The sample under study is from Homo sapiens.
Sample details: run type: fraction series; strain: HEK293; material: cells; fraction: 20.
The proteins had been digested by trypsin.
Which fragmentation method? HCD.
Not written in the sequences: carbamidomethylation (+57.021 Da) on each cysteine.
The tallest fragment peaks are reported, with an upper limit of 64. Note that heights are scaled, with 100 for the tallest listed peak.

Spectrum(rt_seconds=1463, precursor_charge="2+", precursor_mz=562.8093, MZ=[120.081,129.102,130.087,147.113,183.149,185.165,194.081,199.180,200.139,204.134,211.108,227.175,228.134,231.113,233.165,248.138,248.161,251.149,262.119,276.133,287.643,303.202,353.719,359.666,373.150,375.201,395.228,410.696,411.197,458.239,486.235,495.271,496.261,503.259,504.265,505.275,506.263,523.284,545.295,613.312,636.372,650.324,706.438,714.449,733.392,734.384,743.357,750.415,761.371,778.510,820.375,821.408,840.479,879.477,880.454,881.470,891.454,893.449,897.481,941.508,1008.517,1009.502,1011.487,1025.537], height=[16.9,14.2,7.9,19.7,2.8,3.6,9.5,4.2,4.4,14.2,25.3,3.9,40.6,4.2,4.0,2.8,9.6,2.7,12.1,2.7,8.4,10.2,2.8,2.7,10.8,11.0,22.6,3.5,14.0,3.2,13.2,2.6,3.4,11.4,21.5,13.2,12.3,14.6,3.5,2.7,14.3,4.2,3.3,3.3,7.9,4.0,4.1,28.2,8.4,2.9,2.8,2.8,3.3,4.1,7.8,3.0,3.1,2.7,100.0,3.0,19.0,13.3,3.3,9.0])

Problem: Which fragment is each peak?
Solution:
ion	m/z
F immonium	120.081
y1-18	129.102
y1-17	130.087
y1	147.113
a2	200.139
b2-17	211.108
b2	228.134
internal QF-28	248.138
y2	248.161
internal FN	262.119
internal QF	276.133
b3	375.201
y3	395.228
internal QFNL	503.259
y8-18^2+	504.265
y4-18	505.275
y4-17	506.263
y4	523.284
y5	636.372
y6-17	733.392
y6	750.415
y7-18	879.477
y7-17	880.454
y7	897.481
y8-17	1008.517
y8	1025.537

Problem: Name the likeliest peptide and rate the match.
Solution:
1. VQFNLQFTK (99%)

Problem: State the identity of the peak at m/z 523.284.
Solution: m/z: 523.284 | Ion: y4 | Description: the last 4 residues (QFTK), charge 1+

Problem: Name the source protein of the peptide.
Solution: Spindle assembly abnormal protein 6 homolog (SASS6, Q6UVJ0), residues 559 to 567.

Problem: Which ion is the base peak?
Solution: At m/z 897.481: y7, corresponding to the last 7 residues (FNLQFTK), charge 1+.